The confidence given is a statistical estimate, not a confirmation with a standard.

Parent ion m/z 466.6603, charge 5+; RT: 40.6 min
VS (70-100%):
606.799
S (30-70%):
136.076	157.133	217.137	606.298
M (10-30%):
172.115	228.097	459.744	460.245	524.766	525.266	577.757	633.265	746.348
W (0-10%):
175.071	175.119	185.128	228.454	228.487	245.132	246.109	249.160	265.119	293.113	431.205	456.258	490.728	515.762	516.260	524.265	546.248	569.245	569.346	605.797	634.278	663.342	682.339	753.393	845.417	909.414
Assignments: 175.119 [y1]; 753.393 [y14++]; 456.258 [b4]; 569.346 [b5]
Match: RGLELLAASEAPRDPPGQAKPR, 60%
Measured neutral mass: 2328.265 Da
Probable second peptide in the scan: MLSSAYISDHM(ox)K (3+), giving 245.132 [b2]; 431.205 [y3]; 633.265 [y5]; 746.348 [y6]; 909.414 [y7]

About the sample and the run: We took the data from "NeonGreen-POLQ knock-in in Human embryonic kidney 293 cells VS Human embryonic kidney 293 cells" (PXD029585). The sample derives from Homo sapiens. The sample: strain: HEK-293T; material: nuclear extract; extract: mNeonGreen-Trap immunoprecipitation. Proteins were subjected to digestion with trypsin. The measurements used Orbitrap Exploris 480 as the mass spectrometer and HCD for fragmentation.